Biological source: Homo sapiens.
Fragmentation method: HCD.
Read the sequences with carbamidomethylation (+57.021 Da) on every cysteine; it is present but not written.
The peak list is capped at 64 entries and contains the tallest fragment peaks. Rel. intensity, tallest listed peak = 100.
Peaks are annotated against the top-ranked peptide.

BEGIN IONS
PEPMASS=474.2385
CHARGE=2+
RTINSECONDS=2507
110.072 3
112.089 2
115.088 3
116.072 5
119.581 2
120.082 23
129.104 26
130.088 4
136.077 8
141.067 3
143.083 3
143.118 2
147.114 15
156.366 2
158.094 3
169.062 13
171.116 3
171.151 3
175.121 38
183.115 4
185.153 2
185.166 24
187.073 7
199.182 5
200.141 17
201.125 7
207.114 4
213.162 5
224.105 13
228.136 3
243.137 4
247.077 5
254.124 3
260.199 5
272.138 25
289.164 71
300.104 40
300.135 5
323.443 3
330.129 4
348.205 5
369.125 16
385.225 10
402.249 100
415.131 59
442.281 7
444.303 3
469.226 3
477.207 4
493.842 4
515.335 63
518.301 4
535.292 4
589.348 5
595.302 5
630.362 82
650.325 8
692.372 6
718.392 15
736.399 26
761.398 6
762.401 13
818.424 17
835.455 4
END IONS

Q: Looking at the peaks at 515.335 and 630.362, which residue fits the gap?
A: Gap of 115.027 observed, consistent with residue mass 115.027 for aspartate (D).

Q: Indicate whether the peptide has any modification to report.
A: No, nothing to report.

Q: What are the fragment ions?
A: 402.249 is y3, 630.362 is y5, 289.164 is y2, 515.335 is y4, 415.131 is b4-H2O, 300.104 is b3-H2O, 175.121 is y1, 272.138 is y2-NH3, 818.424 is y7, 200.141 is internal-IN-CO, 169.062 is b2-H2O, 385.225 is y3-NH3, 187.073 is b2, 761.398 is y6, 247.077 is internal-MD, 228.136 is internal-IN, 158.094 is y1-NH3, 112.089 is R-NH3 immonium

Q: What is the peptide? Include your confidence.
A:
* EGMDLINR	99%

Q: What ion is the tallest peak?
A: The peak at m/z 402.249 comes from y3, that is, the last 3 residues (INR), charge 1+.

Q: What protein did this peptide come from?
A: PPP2R1A-PPP2R2A-interacting phosphatase regulator 1 (PABIR1, Q96E09), residues 92 to 99.

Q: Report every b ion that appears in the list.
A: b2.

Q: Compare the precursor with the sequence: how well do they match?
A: From the calculated m/z, 474.2344, an error of +8.7 ppm follows.